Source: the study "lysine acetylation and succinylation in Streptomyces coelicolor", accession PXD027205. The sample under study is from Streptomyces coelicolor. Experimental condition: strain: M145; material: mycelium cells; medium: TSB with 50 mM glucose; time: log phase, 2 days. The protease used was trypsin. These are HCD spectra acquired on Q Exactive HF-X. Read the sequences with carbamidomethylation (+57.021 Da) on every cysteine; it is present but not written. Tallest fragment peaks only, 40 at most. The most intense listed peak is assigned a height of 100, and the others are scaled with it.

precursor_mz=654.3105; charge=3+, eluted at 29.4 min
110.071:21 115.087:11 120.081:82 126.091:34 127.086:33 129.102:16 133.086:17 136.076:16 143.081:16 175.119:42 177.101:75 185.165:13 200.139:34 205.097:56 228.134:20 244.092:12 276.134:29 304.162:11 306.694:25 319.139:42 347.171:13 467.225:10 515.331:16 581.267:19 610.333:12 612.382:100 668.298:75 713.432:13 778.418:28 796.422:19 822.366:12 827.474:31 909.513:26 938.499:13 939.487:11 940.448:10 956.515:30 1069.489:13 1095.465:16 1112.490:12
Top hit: GFNLGFAAAGDTK(carb)SNYER (90%)
Mods: carbamylation on K13
Precursor error: +1.1 ppm
Share of listed intensity explained: 56%
From protein: Clp-family ATP-binding protease (SCO3373, Q9S6T8)
Protein positions: 672-689
Species: Streptomyces coelicolor
Order not fixed by the main ion series: G1-F2, L4-A9, G10-D11, T12-K13
Fragment annotation: y1 175.119, y2 304.162, y3 467.225, y4 581.267, y5 668.298, y7 940.448, y9 1112.490, b2 205.097, b3 319.139, y6-NH3 822.366, y9-NH3 1095.465, a2 177.101, int(AA-CO) 115.087, int(AA) 143.081, int(NL-CO) 200.139, int(NL) 228.134, int(AGD) 244.092, int(GFA) 276.134, int(GFAA) 347.171, imm(F) 120.081, imm(Y) 136.076